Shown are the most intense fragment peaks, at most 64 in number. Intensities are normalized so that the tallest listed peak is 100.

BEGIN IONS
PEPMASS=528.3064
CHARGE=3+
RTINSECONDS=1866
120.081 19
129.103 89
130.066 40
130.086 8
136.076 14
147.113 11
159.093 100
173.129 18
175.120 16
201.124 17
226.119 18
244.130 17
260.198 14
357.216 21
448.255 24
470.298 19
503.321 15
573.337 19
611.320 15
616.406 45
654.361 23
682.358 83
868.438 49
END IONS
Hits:
1) GSFK[Dimethyl]YAWVLDKLK (confidence 85%)
Mods: dimethylation on K4
Calculated mass: 1581.8919 Da
Error: +3.5 ppm
Intensity explained: 82%
Neutral mass: 1581.897 Da
Peak identities: 147.11 y1; 260.20 y2; 503.32 y4; 616.41 y5; 448.26 b4; 611.32 b5; 682.36 b6; 868.44 b7; 129.10 y1-H2O; 130.09 y1-NH3; 654.36 a6; 244.13 internal-DK; 357.22 internal-LDK; 470.30 internal-LDKL; 120.08 immonium F; 136.08 immonium Y; 159.09 immonium W

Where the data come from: Source species: Homo sapiens. The sample: strain: HEK293T; material: mitochondrial lysate pull-down; treatment: bait: TRAP1 wild type. The peptides come from proteins digested with trypsin. Fragmentation was carried out by HCD, with Q Exactive as the instrument.